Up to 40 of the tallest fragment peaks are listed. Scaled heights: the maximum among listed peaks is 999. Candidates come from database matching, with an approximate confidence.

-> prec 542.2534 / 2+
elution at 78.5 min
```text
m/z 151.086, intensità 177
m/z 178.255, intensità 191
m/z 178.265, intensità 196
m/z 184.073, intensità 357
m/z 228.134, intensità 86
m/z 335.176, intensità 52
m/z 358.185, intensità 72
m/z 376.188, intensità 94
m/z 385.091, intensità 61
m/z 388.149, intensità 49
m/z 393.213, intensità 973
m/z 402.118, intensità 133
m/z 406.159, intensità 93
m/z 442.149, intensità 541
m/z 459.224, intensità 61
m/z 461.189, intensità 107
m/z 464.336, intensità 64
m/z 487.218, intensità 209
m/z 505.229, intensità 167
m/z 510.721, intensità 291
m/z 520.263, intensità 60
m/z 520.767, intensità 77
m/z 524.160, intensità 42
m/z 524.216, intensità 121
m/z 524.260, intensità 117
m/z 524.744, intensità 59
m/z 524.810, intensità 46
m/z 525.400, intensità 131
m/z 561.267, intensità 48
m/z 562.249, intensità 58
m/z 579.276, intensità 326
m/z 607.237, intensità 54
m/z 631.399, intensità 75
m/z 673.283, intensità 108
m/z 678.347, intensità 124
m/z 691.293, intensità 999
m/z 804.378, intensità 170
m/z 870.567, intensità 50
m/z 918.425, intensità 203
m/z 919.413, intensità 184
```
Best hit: EEFVGELNF
Posterior probability: 0.99
Other candidates: none in contention
Molecular formula: C50H70N10O17; Calculated mass: 1082.4920 Da; Backbone bonds with an ion: 6 of 8; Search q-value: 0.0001; From protein: Superkiller complex protein 2 (SKIC2, Q15477); Protein positions: 1159-1167; Observed mass: 1082.492 Da
Peaks accounted for:
  393.213 y3
  579.276 y5
  678.347 y6
  406.159 b3
  505.229 b4
  562.249 b5
  691.293 b6
  804.378 b7
  918.425 b8
  376.188 y3-NH3
  561.267 y5-H2O
  388.149 b3-H2O
  487.218 b4-H2O
  673.283 b6-H2O
  228.134 int(LN)

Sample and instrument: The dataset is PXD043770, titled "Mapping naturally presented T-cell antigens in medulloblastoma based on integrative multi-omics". This one is from Homo sapiens. Sample conditions: material: brain tumor tissue; clinical group: medulloblastoma; extract: HLA class I immunoprecipitation (W6/32). Proteolytic digestion was not part of the sample preparation. MS instrument: Orbitrap Fusion Lumos | fragmentation: CID.